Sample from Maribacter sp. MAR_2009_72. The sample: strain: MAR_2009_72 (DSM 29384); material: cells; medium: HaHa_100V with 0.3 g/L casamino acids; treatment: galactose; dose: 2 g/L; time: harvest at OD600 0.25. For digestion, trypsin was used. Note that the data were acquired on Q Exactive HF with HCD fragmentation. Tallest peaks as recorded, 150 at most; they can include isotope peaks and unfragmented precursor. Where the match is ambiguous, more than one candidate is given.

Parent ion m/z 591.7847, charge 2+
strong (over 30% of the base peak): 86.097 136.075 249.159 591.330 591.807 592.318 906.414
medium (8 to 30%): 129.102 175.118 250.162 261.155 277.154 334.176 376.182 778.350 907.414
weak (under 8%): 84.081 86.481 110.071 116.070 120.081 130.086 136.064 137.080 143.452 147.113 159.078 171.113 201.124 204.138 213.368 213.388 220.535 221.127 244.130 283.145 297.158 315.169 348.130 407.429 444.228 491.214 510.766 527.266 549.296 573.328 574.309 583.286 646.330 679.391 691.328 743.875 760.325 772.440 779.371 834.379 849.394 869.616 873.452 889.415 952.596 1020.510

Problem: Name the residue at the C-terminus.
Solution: That is lysine (K).

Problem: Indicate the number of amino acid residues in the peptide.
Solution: 11 amino acid residues.

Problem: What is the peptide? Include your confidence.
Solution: {"YIGASVTDDNK": "firm, 99%"}

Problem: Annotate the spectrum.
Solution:
147.113 y1
261.155 y2
376.182 y3
491.214 y4
691.328 y6
778.350 y7
849.394 y8
906.414 y9
277.154 b2
334.176 b3
129.102 y1-H2O
130.086 y1-NH3
244.130 y2-NH3
249.159 a2
159.078 AS internal
171.113 IG internal
201.124 VT internal
84.081 imm. K-NH3
86.097 imm. L/I
136.075 imm. Y
137.080 imm. Y M+1
250.162 a2 M+1
907.414 y9 M+1

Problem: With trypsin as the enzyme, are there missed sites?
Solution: None present.

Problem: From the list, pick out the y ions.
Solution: y1, y2, y3, y4, y6, y7, y8 and y9.

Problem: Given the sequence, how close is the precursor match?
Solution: The deviation from the calculated m/z of 591.7855 is -1.3 ppm.

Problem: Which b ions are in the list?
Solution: b2 and b3.